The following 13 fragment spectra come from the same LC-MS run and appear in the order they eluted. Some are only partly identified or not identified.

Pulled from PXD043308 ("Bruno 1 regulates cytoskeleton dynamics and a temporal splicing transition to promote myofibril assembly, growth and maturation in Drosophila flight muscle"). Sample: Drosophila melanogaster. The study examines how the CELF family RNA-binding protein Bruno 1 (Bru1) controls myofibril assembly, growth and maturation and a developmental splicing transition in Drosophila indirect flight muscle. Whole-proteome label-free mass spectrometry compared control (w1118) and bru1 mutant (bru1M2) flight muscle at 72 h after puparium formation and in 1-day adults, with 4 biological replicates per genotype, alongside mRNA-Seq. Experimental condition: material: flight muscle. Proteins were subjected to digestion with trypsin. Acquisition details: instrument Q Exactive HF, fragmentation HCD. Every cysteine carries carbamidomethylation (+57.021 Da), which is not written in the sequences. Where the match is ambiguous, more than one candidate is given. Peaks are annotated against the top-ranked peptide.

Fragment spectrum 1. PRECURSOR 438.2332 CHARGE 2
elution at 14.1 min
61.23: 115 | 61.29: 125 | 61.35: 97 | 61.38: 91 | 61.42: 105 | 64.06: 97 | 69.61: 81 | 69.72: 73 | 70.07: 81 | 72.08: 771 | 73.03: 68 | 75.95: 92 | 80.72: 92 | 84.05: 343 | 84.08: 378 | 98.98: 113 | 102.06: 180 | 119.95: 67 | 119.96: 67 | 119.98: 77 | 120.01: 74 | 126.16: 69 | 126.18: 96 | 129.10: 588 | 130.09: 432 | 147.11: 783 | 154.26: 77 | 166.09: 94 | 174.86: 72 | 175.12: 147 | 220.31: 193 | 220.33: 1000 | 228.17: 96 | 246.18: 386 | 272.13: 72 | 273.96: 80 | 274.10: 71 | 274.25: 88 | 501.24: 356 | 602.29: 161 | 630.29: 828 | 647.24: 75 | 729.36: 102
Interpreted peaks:
147.11: y(1) +K
246.18: y(2) +V
272.13: b(2) +RD
501.24: b(4) +TQ
630.29: b(5) +E
729.36: b(6) +V
129.10: y(1)-H2O
130.09: y(1)-NH3
228.17: y(2)-H2O
602.29: a(5)
72.08: Imm-V
84.05: Imm-E-H2O
84.08: Imm-K-NH3
102.06: Imm-E
Top hit: RDTQEVK (weak)

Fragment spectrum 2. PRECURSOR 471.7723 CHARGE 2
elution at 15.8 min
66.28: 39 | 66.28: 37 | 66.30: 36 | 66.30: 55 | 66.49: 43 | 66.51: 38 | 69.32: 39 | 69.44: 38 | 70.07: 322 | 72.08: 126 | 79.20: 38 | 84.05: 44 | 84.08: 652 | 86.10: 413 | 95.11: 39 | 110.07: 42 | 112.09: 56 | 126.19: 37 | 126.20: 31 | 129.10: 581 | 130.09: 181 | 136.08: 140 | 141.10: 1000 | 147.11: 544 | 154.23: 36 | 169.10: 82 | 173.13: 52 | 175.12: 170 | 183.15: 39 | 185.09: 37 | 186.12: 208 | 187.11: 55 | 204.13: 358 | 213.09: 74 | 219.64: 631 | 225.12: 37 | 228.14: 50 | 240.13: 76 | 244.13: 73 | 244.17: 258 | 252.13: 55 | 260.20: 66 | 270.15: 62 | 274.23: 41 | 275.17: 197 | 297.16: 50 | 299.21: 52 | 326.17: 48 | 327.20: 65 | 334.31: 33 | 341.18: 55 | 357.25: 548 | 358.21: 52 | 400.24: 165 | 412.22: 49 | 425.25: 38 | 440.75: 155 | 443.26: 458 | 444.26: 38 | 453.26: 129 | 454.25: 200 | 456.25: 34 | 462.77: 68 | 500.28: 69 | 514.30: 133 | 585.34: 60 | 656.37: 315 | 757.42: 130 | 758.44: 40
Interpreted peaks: none
Top hit: none found

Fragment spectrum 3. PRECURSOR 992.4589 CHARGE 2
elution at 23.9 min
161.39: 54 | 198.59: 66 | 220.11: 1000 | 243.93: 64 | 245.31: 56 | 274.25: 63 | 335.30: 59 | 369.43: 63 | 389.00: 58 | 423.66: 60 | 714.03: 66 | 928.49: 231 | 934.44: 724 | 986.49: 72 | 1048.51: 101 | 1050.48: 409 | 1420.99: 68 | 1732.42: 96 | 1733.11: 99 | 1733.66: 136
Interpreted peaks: none
Top hit: no confident match

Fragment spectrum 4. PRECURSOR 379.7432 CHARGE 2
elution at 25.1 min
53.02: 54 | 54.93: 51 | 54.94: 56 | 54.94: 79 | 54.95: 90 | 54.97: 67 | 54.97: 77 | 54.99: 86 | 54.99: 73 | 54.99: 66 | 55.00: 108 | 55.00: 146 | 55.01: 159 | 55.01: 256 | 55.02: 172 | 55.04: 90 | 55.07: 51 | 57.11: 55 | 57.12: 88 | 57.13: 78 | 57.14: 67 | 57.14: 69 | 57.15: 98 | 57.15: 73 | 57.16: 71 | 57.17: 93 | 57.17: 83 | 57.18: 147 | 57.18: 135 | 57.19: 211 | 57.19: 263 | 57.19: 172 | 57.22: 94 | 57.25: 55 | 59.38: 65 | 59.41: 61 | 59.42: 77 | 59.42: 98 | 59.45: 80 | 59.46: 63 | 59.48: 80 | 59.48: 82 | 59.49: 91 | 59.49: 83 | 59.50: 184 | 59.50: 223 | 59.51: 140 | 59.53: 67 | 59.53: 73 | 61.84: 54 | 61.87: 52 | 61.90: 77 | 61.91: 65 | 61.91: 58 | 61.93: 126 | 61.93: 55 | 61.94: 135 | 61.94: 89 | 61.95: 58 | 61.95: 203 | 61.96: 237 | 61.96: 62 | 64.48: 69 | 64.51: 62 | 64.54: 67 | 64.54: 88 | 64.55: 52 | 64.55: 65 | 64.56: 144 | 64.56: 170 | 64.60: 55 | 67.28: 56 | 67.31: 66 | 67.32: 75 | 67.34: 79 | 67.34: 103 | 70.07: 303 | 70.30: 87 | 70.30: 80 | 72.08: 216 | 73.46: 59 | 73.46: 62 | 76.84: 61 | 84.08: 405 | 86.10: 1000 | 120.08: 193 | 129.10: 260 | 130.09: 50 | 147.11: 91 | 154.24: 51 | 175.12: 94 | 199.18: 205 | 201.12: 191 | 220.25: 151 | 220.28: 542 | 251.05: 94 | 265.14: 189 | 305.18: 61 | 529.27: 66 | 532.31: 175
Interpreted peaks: none
Top hit: unassigned

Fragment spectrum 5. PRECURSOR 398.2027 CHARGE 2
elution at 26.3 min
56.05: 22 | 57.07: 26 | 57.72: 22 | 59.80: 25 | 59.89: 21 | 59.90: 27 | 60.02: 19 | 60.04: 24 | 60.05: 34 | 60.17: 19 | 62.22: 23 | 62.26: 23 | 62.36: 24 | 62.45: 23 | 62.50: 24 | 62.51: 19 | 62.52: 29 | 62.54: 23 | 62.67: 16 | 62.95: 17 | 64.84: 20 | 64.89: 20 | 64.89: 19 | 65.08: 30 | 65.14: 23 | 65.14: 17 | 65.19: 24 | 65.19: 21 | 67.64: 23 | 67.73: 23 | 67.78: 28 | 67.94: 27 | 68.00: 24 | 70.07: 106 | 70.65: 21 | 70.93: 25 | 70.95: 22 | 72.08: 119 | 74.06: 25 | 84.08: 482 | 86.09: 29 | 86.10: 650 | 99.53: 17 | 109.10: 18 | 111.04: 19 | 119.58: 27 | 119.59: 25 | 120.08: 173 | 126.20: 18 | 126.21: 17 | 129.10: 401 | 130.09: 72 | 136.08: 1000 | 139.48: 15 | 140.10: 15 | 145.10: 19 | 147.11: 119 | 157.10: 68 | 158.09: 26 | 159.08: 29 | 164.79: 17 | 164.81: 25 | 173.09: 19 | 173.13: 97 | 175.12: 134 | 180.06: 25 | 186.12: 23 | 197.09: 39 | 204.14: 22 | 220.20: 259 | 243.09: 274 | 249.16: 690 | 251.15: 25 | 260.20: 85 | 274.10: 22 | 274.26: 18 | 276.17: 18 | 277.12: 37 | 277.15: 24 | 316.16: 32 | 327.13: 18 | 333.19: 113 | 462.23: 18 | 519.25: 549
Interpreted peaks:
175.12: y(1) +R
333.19: y(3) +SA
462.23: y(4) +E
519.25: y(5) +G
277.15: b(2) +YI
158.09: y(1)-NH3
316.16: y(3)-NH3
249.16: a(2)
159.08: internal SA
274.10: internal GES
60.05: Imm-S
86.10: Imm-L/I
136.08: Imm-Y
Top hit: YIGESAR (very weak)

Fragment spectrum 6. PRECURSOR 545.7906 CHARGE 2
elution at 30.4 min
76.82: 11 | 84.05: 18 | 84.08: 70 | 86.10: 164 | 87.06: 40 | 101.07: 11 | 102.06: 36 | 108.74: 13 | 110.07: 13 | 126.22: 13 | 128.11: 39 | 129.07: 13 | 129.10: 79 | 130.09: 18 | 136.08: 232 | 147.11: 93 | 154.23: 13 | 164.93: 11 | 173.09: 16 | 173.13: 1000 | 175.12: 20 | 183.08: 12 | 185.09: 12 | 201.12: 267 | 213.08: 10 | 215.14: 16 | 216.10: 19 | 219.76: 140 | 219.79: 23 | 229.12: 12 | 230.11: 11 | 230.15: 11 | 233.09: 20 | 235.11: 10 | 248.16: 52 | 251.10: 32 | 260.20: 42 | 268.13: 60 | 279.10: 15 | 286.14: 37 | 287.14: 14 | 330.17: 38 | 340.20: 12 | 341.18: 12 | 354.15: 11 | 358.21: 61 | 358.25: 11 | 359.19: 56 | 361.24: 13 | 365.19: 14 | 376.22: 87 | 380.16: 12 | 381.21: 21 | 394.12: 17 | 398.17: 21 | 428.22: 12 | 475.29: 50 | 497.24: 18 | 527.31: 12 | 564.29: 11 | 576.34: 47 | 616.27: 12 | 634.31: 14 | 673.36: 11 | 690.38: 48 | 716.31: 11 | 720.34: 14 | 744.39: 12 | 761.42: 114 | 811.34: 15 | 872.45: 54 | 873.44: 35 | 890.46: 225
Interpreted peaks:
147.11: y(1) +K
248.16: y(2) +T
376.22: y(3) +Q
475.29: y(4) +V
576.34: y(5) +T
690.38: y(6) +N
761.42: y(7) +A
381.21: y(7) 2+
890.46: y(8) +E
201.12: b(2) +SI
330.17: b(3) +E
129.10: y(1)-H2O
130.09: y(1)-NH3
230.15: y(2)-H2O
358.21: y(3)-H2O
359.19: y(3)-NH3
673.36: y(6)-NH3
744.39: y(7)-NH3
872.45: y(8)-H2O
497.24: b(5)-H2O
173.13: a(2)
216.10: internal NT
230.11: internal QT
287.14: internal ANT
428.22: internal IEAN
84.05: Imm-E-H2O
84.08: Imm-K-NH3
86.10: Imm-L/I
87.06: Imm-N
101.07: Imm-Q
102.06: Imm-E
Top hit: SIEANTVQTK (strong)
Matched intensity: 72%

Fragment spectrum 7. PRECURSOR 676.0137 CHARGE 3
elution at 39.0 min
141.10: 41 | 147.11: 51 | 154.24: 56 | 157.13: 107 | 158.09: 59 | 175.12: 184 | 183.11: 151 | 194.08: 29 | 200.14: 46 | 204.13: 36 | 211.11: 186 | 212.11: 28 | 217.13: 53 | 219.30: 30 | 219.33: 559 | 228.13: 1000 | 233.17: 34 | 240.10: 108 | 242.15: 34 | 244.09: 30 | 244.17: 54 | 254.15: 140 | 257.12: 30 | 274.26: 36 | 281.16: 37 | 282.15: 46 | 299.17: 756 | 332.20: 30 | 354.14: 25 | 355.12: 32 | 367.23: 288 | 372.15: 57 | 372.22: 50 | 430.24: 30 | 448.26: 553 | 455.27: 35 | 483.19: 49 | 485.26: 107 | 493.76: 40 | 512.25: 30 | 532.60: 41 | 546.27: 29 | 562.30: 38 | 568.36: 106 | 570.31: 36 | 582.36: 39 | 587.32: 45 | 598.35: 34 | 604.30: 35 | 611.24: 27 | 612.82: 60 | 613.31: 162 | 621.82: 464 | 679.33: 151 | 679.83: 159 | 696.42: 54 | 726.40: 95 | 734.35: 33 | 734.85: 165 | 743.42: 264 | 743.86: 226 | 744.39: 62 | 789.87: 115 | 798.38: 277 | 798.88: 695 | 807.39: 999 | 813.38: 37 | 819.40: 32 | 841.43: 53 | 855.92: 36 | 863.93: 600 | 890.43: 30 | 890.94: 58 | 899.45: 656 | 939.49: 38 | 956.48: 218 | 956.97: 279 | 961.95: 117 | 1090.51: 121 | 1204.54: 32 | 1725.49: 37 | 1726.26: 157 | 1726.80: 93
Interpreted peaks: none
Top hit: none found

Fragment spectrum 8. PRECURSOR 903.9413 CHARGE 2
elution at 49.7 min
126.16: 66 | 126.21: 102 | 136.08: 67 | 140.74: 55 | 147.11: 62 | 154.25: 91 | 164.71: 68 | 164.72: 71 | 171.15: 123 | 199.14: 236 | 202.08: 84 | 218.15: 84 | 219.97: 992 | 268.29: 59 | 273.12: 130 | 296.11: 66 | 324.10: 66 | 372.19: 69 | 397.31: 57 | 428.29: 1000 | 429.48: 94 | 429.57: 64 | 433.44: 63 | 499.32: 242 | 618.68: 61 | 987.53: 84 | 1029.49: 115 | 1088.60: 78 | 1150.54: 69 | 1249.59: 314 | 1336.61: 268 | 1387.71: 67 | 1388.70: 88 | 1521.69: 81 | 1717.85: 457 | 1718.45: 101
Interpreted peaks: none
Top hit: no confident match

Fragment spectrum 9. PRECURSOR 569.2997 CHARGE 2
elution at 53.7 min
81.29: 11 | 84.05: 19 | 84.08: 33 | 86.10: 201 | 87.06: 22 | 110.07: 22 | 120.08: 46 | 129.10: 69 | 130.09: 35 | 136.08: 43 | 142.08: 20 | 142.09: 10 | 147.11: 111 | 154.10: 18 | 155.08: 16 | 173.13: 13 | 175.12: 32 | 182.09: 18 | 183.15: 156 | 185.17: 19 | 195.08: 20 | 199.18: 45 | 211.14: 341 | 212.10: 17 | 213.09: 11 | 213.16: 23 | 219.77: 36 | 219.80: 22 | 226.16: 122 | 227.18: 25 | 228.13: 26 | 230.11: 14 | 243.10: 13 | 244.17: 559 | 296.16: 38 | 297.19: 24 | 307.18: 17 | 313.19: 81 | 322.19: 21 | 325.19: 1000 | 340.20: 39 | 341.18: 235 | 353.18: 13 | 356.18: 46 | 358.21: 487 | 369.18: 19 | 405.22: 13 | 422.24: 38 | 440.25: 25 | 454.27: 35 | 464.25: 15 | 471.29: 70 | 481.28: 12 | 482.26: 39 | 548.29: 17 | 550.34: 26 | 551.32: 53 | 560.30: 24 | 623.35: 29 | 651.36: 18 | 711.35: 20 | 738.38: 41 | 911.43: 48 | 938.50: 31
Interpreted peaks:
175.12: y(1) +R
623.35: y(5)
738.38: y(6) +D
938.50: y(8) +SL
358.21: y(3)-NH3
182.09: b(2)-H2O
560.30: prec-H2O 2+
84.05: Imm-Q-NH3
86.10: Imm-L/I
120.08: Imm-F
Top hit: QASLDTFSLR (weak) or QALSDTFSLR (very weak)

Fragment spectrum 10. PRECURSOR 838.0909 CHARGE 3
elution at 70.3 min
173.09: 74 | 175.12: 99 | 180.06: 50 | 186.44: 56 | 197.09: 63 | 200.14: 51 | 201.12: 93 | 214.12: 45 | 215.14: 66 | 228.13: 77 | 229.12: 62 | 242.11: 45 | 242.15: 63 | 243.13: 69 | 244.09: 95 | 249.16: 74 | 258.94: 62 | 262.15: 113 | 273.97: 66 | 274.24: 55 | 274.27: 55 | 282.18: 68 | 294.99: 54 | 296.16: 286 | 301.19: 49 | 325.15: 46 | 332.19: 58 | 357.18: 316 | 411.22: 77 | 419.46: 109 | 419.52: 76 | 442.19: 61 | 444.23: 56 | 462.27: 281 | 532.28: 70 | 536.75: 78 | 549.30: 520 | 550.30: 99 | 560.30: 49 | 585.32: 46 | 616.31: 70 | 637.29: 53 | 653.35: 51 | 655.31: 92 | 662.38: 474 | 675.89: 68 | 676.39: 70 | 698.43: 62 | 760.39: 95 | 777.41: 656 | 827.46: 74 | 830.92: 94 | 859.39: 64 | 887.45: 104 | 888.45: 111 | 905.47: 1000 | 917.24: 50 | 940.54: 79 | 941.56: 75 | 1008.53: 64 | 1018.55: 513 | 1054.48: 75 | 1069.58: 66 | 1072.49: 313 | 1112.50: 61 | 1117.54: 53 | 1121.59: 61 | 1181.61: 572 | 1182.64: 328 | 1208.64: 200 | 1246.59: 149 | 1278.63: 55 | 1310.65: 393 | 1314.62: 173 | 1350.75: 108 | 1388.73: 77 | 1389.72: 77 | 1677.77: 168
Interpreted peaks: none
Top hit: none found

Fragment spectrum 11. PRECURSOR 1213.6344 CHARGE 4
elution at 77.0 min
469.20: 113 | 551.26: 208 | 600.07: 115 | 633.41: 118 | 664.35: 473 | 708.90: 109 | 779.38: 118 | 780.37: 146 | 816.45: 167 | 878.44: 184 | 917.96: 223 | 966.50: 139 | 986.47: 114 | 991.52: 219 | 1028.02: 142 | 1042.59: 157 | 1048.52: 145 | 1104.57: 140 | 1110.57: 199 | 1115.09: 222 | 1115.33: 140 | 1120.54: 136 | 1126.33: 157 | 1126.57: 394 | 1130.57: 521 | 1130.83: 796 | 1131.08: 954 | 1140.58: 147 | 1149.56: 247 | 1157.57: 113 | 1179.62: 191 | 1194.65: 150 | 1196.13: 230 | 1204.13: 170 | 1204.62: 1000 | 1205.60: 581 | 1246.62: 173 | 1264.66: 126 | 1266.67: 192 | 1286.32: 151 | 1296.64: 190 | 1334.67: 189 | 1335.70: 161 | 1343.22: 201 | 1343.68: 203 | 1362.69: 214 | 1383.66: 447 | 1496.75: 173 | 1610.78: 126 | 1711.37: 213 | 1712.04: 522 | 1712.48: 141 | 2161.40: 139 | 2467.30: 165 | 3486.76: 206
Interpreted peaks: none
Top hit: no confident match

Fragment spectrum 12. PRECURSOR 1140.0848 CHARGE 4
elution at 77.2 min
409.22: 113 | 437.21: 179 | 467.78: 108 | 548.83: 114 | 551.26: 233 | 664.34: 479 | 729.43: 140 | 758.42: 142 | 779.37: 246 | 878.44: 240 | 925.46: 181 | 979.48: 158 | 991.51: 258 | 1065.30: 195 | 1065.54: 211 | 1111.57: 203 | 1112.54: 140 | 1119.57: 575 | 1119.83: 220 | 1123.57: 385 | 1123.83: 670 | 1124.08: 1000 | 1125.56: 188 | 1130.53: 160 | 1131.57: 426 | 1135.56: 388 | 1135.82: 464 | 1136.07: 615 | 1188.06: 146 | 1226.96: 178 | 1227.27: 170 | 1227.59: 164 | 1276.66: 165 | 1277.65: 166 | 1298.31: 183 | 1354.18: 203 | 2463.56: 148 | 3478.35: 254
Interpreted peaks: none
Top hit: no peptide assigned

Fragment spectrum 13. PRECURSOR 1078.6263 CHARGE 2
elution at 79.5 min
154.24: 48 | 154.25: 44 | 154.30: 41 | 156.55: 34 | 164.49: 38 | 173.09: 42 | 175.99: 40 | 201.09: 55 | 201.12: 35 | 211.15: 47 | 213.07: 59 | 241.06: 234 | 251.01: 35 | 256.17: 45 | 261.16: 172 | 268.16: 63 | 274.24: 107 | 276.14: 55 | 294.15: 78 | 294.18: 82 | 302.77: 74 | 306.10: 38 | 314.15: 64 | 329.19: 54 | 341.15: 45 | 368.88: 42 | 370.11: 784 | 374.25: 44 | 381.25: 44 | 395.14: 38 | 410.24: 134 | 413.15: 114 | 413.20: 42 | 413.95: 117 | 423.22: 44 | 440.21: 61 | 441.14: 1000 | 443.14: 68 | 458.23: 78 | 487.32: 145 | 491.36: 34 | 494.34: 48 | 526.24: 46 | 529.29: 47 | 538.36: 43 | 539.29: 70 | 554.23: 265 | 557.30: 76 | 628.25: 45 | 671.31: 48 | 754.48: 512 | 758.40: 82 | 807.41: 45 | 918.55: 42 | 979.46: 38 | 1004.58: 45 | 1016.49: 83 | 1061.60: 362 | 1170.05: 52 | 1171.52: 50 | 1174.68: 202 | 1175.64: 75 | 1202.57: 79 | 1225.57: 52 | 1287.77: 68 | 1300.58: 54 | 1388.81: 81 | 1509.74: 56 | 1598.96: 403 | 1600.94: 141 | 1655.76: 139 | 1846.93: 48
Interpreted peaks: none
Top hit: unknown